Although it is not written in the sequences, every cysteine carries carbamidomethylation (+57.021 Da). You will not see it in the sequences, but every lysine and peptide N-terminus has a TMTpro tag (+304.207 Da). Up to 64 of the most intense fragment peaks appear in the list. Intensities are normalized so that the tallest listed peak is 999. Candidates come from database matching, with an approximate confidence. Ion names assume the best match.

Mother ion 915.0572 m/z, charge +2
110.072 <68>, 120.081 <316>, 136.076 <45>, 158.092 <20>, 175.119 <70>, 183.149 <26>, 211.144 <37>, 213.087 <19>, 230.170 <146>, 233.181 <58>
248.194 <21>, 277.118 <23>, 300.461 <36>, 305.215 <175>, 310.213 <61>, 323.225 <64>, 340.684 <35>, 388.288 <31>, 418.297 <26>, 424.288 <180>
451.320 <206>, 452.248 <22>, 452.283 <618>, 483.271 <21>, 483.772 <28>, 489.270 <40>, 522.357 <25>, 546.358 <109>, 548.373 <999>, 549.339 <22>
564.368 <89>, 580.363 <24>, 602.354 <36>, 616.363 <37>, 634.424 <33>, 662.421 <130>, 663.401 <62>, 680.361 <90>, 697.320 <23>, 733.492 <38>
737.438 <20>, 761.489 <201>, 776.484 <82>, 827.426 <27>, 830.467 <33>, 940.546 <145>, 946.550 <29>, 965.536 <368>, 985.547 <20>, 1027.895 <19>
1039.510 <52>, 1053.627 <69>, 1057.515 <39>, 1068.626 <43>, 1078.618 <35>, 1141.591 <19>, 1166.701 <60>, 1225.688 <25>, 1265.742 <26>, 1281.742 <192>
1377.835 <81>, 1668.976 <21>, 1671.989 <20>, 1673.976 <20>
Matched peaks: none made
Plausible peptides: no reliable match
Measured neutral mass: 1828.100 Da

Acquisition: organism=Python bivittatus. Sample conditions: material: heart ventricle tissue; mixed: pooled feeding timepoints (TMT multiplex). Proteolysis was carried out with trypsin. Run on Q Exactive HF-X. Fragments with a clear isotope pattern were recalculated as singly charged ions.